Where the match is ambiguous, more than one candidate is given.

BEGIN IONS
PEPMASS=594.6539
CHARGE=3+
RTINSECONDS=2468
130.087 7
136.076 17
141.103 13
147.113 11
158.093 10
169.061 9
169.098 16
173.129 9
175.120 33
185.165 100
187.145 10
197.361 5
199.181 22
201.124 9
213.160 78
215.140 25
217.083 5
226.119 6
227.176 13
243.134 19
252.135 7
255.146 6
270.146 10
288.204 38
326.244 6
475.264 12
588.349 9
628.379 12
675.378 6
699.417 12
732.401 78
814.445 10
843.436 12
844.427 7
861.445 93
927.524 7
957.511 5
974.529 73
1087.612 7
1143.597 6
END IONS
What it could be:
1. PATINAATDLDAPKDLR, firm, 99%
Theoretical neutral mass: 1780.9319 Da; Explained intensity: 21%; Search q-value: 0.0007; Protein's organism: Equus caballus; Observed mass: 1780.940 Da; Order taken from the database: P1-A2, I4-A7, T8-D9, P13-D15
Peak assignments: y2 288.204; y1 175.120; b2 169.098; a2 141.103; y6 699.417; y5 628.379; y1-17 158.093; y7 814.445; b3 270.146; b3-18 252.135; y8 927.524; y10 1143.597

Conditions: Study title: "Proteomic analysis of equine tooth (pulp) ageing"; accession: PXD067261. The sample material stems from Equus caballus. Conditions of this sample: material: dental pulp of cheek tooth; extract: guanidine hydrochloride extract. Proteolysis was carried out with trypsin. Tandem mass spectra were obtained on Q Exactive HF.